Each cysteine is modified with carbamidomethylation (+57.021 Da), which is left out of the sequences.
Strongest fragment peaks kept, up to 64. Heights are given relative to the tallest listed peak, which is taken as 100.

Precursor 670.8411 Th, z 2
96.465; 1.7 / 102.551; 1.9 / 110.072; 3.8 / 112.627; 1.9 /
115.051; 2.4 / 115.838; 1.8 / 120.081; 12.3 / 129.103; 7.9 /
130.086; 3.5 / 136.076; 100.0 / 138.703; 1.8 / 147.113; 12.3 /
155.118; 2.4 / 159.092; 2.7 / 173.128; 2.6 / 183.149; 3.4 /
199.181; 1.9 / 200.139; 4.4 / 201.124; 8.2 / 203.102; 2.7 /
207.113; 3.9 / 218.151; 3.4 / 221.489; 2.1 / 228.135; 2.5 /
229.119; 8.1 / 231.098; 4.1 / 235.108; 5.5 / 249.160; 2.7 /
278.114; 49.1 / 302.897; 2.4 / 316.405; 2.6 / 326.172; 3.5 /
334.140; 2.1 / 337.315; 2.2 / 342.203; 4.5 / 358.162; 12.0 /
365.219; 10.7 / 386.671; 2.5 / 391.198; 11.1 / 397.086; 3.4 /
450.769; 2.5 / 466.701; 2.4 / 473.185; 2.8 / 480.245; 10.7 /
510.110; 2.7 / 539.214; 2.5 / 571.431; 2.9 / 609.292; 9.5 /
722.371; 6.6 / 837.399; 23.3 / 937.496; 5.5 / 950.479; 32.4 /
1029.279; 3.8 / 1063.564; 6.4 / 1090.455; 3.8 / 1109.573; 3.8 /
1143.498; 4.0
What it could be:
#1 (carb)-AYLLDLEDFAK [0.85]
#2 anything else [0.15]
Mods: carbamylation on the N-terminus | Elemental formula: C62H93N13O20 | Calculated monoisotopic mass: 1339.6660 Da | Mass error: +1.2 ppm | Matched intensity: 77% | Bond coverage: 10 of 10 | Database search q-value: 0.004 | Source protein: ABC transporter, solute-binding protein (FUT82_03720, A0A0B7H298) | Neutral mass: 1339.668 Da | Order not fixed by the main ion series: none
Labelled peaks:
| m/z | ion |
|---|---|
| 147.11 | y1 |
| 218.15 | y2 |
| 365.22 | y3 |
| 480.25 | y4 |
| 609.29 | y5 |
| 722.37 | y6 |
| 837.40 | y7 |
| 950.48 | y8 |
| 1063.56 | y9 |
| 115.05 | b1 |
| 278.11 | b2 |
| 391.20 | b3 |
| 129.10 | y1-H2O |
| 130.09 | y1-NH3 |
| 200.14 | y2-H2O |
| 201.12 | y2-NH3 |
| 229.12 | LD internal |
| 334.14 | DFA internal |
| 342.20 | LLD internal |
| 358.16 | DLE internal |
| 473.19 | DLED internal |
| 120.08 | immonium F |
| 136.08 | immonium Y |

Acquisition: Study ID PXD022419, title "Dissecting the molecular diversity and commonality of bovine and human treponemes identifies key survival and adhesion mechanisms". Conditions of this sample: organism: Treponema phagedenis; material: cell pellet. The protein sample was treated with trypsin for digestion. Mass spectrometer: Q Exactive.